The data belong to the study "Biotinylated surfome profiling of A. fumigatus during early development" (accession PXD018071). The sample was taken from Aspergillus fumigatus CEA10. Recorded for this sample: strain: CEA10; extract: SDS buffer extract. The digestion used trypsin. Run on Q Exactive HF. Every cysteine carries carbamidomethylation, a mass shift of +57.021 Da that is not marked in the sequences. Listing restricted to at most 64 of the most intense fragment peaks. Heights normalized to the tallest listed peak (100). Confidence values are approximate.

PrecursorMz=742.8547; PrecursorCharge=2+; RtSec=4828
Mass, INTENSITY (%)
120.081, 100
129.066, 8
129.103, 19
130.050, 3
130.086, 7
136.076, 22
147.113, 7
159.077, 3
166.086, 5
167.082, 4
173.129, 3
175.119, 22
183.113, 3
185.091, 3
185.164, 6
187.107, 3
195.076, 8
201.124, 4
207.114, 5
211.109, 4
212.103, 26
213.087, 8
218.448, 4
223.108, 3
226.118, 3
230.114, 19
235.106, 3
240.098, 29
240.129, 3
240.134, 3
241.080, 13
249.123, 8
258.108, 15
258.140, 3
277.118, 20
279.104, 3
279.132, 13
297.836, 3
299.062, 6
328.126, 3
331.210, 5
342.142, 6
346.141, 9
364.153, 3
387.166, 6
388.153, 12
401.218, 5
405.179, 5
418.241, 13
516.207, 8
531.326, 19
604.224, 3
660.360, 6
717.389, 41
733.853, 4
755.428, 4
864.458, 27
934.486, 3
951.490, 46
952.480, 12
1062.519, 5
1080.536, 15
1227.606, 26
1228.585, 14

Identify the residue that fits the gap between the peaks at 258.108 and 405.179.
Measured gap 147.071 versus residue mass 147.068: a match to phenylalanine (F).

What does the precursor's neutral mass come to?
By the relation M = (m/z − 1.00728) × 2, M is 1483.695 Da.

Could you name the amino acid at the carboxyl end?
Arginine (R).

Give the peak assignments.
y_1 = 175.119, y_3 = 331.210, y_4 = 418.241, y_5 = 531.326, y_7 = 717.389, y_8 = 864.458, y_9 = 951.490, y_10 = 1080.536, y_11 = 1227.606, b_2 = 258.108, b_3 = 405.179, y_4-17 = 401.218, y_10-18 = 1062.519, b_2-18 = 240.098, b_2-17 = 241.080, b_3-18 = 387.166, b_3-17 = 388.153, b_4-18 = 516.207, b_5-17 = 604.224, a_2 = 230.114, parent-18^2 = 733.853, LS-28 internal = 173.129, LS-18 internal = 183.113, LS internal = 201.124, SF-28 internal = 207.114, SF internal = 235.106, EF-28 internal = 249.123, EF internal = 277.118, FES-18 internal = 346.141, FES internal = 364.153, imm. F = 120.081

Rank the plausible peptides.
QEFESFGELSGVR
Probability: 99%

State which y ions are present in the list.
y1, y3, y4, y5, y7, y8, y9, y10 and y11.

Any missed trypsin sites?
No missed cleavages.